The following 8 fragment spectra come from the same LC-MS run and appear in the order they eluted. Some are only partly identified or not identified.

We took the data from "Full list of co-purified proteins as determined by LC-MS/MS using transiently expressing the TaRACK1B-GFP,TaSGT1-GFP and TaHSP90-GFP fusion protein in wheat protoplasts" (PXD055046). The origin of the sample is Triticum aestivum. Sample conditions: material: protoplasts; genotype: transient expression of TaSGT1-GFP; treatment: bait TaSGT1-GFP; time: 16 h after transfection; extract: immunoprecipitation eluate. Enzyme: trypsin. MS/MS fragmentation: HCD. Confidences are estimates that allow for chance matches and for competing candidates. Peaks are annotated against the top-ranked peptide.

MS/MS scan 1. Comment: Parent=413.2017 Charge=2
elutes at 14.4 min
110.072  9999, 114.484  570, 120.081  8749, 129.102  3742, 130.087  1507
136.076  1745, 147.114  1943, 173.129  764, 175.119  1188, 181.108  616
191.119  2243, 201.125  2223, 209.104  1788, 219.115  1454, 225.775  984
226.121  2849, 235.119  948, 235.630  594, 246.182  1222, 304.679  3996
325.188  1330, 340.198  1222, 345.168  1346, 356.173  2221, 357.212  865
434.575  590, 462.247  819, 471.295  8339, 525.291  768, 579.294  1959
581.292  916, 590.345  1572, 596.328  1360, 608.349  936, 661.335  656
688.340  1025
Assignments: none made
Peptide candidates: none found
Measured neutral mass: 824.389 Da

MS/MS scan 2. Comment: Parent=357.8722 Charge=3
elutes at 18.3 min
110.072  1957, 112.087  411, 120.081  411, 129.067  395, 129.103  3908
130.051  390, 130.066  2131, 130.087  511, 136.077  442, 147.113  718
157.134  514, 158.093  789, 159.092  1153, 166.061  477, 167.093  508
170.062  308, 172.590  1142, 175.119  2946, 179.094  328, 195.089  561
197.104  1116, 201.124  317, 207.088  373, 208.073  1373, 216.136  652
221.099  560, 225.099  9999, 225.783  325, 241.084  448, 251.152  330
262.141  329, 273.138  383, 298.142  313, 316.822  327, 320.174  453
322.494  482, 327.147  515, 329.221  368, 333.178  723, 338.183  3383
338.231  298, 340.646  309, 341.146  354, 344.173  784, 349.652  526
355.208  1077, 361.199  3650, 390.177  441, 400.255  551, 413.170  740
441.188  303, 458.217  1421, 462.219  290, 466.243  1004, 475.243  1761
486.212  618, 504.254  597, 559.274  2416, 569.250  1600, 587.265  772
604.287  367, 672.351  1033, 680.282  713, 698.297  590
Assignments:
mz,ion
147.11,y1
262.14,y2
333.18,y3
167.09,y3++
462.22,y4
559.27,y5
672.35,y6
400.26,b4
129.10,y1-H2O
130.09,y1-NH3
157.13,a2
Peptide candidates:
* IASKLPEADK (85%)
* something unlisted (15%)
Mods: none
Elemental formula: C47H82N12O16
Theoretical neutral mass: 1070.5972 Da
Bonds covered: 6 of 9
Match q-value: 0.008
Measured neutral mass: 1070.595 Da

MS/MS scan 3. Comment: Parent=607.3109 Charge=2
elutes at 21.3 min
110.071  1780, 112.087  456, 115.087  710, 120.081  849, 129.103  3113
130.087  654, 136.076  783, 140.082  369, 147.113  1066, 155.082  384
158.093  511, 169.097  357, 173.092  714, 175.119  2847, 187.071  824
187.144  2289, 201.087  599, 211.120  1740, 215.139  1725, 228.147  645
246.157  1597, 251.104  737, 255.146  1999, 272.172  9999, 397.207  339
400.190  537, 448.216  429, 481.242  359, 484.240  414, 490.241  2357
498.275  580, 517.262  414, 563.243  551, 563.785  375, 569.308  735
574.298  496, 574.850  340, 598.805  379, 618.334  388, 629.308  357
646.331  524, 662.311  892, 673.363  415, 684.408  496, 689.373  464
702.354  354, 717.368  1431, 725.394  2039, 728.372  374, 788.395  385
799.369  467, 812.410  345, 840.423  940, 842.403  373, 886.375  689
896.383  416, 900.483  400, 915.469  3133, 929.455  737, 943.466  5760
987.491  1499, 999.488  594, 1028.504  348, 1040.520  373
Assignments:
mz,ion
175.12,y1
246.16,y2
448.22,y4
563.24,y5
662.31,y6
799.37,y7
400.19,y7++
999.49,y9
215.14,b2
158.09,y1-NH3
228.15,y2-H2O
187.14,a2
598.81,precursor-NH3++
110.07,imm. H
112.09,imm. R-NH3
Peptide candidates:
* TLLSHVDSDAR (95%)
Mods: none
Elemental formula: C50H84N16O19
Theoretical neutral mass: 1212.6099 Da
Bonds covered: 7 of 10
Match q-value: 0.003
Measured neutral mass: 1212.607 Da

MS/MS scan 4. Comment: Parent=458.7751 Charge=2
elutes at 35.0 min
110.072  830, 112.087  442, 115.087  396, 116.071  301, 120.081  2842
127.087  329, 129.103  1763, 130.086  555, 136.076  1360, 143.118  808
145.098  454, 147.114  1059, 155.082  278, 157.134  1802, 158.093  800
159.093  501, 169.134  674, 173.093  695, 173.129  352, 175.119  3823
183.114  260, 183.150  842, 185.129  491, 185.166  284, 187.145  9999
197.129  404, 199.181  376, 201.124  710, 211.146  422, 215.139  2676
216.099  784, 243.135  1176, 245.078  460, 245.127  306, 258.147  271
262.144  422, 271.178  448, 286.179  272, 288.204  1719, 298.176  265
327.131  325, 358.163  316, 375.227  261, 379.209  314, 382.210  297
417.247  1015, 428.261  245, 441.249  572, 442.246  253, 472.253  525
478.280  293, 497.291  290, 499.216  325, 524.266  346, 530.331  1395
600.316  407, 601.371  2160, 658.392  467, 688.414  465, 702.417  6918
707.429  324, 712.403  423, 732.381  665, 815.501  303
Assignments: none made
Peptide candidates: not identified
Measured neutral mass: 915.536 Da

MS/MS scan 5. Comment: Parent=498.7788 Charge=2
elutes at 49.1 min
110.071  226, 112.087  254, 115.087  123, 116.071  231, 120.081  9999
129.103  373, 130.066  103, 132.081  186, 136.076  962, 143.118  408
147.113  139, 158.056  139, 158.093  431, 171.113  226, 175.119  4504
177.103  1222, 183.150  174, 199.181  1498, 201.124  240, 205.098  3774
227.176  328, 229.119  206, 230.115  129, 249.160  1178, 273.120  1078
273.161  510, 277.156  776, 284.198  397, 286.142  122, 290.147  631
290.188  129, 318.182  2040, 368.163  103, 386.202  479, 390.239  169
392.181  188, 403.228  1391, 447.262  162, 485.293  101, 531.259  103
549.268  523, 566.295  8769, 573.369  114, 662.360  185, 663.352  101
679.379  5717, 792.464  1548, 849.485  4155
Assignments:
mz,ion
175.12,y1
290.15,y2
403.23,y3
566.30,y4
679.38,y5
792.46,y6
849.49,y7
205.10,b2
318.18,b3
158.09,y1-NH3
273.12,y2-NH3
386.20,y3-NH3
549.27,y4-NH3
177.10,a2
290.19,a3
143.12,internal-GL-CO
171.11,internal-GL
199.18,internal-LI-CO
201.12,internal-ID-CO
227.18,internal-LI
229.12,internal-ID
249.16,internal-IY-CO
277.16,internal-IY
284.20,internal-GLI
390.24,internal-LIY
392.18,internal-YID
447.26,internal-GLIY
112.09,imm. R-NH3
120.08,imm. F
136.08,imm. Y
Peptide candidates:
* FGLIYIDR (99%)
Mods: none
Elemental formula: C48H73N11O12
Theoretical neutral mass: 995.5440 Da
Bonds covered: 7 of 7
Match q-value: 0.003
Measured neutral mass: 995.543 Da

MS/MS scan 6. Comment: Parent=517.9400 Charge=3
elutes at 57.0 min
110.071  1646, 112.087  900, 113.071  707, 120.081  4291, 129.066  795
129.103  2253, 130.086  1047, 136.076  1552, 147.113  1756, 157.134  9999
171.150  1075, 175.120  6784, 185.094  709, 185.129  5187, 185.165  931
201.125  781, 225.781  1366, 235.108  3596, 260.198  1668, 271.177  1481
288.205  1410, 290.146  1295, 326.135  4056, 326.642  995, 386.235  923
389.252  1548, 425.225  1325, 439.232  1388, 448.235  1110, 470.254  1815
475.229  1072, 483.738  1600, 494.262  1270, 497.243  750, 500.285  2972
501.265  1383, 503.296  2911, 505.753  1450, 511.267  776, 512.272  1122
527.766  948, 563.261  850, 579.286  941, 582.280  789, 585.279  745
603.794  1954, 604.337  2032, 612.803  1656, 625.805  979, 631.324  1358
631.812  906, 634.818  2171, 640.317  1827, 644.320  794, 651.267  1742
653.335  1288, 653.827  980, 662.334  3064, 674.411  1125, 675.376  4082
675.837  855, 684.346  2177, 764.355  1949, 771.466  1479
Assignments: none made
Peptide candidates: no peptide assigned
Measured neutral mass: 1550.798 Da

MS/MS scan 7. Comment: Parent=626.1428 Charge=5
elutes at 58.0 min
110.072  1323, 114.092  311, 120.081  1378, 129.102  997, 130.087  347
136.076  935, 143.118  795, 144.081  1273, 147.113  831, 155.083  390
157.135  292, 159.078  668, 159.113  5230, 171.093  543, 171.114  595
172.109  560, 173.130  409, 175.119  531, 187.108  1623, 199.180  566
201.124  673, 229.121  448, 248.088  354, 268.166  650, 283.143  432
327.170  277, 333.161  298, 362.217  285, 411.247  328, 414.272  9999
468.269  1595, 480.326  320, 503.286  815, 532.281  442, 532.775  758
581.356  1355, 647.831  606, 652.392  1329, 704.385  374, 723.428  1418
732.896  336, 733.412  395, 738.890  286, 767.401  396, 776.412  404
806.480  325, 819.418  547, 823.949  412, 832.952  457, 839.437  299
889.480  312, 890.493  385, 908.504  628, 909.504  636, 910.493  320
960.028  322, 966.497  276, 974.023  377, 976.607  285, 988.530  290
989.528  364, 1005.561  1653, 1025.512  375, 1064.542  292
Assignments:
mz,ion
175.12,y1
411.25,y3
468.27,y4
581.36,y5
652.39,y6
723.43,y7
362.22,y7++
908.50,y9
1005.56,y10
503.29,y10++
733.41,y21+++
187.11,b2
988.53,y10-NH3
889.48,y18-H2O++
327.17,b4-H2O
159.11,a2
143.12,internal-GL-CO
155.08,internal-PG
159.08,internal-TG
171.11,internal-GL
173.13,internal-VT-CO
201.12,internal-VT
268.17,internal-LPG
283.14,internal-PGQ
110.07,imm. H
120.08,imm. F
909.50,y9 13C
Peptide candidates:
* SVTGLGLVSDVFRDPAHLGSLPGQAAIGHVR (90%)
Mods: none
Elemental formula: C138H224N42O41
Theoretical neutral mass: 3125.6734 Da
Bonds covered: 10 of 30
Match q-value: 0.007
Measured neutral mass: 3125.678 Da

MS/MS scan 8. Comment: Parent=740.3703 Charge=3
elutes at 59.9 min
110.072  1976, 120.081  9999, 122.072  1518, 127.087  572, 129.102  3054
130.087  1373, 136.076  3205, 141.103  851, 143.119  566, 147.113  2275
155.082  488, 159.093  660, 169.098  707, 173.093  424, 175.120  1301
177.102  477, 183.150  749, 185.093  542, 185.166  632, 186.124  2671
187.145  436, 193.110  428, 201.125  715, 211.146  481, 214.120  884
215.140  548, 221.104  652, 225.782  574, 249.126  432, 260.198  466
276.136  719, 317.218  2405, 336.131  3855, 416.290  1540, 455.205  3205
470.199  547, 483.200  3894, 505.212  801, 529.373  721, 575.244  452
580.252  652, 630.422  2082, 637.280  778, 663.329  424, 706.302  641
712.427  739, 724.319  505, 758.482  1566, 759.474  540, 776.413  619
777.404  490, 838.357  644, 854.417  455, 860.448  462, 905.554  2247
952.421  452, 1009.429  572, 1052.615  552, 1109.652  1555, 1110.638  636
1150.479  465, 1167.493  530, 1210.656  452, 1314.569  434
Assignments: none made
Peptide candidates: no confident match
Measured neutral mass: 2218.089 Da